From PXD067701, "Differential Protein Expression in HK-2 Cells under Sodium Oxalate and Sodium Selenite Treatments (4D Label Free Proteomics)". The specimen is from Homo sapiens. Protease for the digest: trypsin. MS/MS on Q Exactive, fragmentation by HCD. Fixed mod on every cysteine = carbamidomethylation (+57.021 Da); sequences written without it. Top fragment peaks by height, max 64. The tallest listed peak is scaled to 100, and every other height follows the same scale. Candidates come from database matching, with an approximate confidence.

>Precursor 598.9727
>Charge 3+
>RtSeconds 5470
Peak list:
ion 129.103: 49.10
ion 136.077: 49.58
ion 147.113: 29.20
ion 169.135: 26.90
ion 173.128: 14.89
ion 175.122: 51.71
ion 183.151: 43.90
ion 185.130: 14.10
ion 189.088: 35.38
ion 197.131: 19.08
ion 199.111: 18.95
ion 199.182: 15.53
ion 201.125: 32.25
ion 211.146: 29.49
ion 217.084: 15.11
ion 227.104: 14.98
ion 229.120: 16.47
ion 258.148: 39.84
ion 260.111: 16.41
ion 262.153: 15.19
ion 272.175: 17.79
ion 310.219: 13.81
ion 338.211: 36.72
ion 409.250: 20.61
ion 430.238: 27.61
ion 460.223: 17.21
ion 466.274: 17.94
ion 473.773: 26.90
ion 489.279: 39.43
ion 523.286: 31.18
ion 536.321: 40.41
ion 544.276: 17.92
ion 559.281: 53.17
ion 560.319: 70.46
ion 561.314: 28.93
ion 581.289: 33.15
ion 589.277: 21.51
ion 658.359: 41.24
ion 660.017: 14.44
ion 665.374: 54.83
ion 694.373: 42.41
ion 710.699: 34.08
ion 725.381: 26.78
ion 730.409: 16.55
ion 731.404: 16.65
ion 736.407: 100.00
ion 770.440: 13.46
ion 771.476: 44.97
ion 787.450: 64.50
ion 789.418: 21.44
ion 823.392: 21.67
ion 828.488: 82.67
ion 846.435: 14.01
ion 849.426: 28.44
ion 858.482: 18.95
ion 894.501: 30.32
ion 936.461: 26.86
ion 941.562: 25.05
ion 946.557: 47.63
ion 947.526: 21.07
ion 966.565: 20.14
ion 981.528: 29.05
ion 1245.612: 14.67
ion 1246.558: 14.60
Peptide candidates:
1. VTCVEMEPLAEYVVR | secure
Mods: only the fixed ones
Formula: C78H127N19O25S2
Calculated monoisotopic mass: 1793.8692 Da
Share of listed intensity explained: 23%
Protein match: Receptor-type tyrosine-protein phosphatase kappa (PTPRK, Q15262)
Residues: 1011-1025
Precursor neutral mass: 1793.896 Da
Explained peaks: 175.12 -> y1 | 536.32 -> y4 | 665.37 -> y5 | 736.41 -> y6 | 946.56 -> y8 | 473.77 -> y8(2+) | 201.13 -> b2 | 460.22 -> b4 | 589.28 -> b5 | 173.13 -> a2 | 136.08 -> Imm-Y